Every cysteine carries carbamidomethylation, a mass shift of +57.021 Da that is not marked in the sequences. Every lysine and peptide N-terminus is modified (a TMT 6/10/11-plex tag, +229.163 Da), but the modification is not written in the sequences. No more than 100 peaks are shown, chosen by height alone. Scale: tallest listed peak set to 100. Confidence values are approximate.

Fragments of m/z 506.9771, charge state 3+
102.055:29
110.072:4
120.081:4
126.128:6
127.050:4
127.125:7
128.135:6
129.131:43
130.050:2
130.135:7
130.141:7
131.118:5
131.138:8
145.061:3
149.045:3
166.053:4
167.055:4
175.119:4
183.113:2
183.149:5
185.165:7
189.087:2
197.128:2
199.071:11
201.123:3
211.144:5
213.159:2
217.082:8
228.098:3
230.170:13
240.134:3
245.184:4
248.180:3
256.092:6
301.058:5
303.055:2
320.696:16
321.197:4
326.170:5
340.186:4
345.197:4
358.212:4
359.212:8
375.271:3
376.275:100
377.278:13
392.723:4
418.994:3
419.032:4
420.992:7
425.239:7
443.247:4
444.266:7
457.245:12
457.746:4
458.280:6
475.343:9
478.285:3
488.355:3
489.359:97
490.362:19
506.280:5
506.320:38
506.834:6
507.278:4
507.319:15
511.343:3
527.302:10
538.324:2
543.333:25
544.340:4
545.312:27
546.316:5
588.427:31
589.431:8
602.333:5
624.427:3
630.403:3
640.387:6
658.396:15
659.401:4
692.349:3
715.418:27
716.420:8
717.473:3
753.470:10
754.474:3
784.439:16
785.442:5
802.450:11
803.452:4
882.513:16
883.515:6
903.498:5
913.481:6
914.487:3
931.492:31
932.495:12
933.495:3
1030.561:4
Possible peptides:
1. DLSLGSEVIK: confident
Matched intensity: 67%
Cleavages seen: 9 of 9
Peak annotations: 376.28 -> y1, 489.36 -> y2, 129.13 -> reporter ion, 588.43 -> y3, 931.49 -> b7, 102.06 -> imm(E), 545.31 -> b3, 715.42 -> b5, 490.36 -> y2 M+1, 784.44 -> b6-H2O, 658.40 -> b4, 377.28 -> y1 M+1, 230.17 -> tag ion, 932.50 -> b7 M+1, 199.07 -> SE-H2O internal, 802.45 -> b6, 527.30 -> b3-H2O, 217.08 -> SE internal, 589.43 -> y3 M+1, 716.42 -> b5 M+1, 131.14 -> reporter ion, 130.14 -> reporter ion, 130.14 -> reporter ion, 185.17 -> VI-CO internal, 127.13 -> reporter ion, 126.13 -> reporter ion, 458.28 -> b2, 913.48 -> b7-H2O, 128.14 -> reporter ion, 640.39 -> b4-H2O, 546.32 -> b3 M+1, 785.44 -> b6-H2O M+1, 903.50 -> a7, 245.18 -> y2^2, 1030.56 -> b8, 127.05 -> GS-H2O internal, 345.20 -> b1, 659.40 -> b4 M+1, 803.45 -> b6 M+1, 717.47 -> y4, 201.12 -> LS internal, 630.40 -> a4, 933.50 -> b7 M+2, 914.49 -> b7-H2O M+1, 145.06 -> GS internal, 183.11 -> LS-H2O internal, 213.16 -> VI internal, 189.09 -> SE-CO internal

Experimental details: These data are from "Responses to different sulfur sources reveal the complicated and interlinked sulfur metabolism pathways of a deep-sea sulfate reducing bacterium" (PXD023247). Organism of origin: Oceanidesulfovibrio marinus. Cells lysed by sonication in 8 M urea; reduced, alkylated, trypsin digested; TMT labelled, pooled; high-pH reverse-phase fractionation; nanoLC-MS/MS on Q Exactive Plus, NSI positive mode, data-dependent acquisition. Experimental condition: run type: fraction series; strain: CS1; material: cells. Digestion enzyme: trypsin. Spectra were acquired by HCD fragmentation; the instrument was Q Exactive Plus.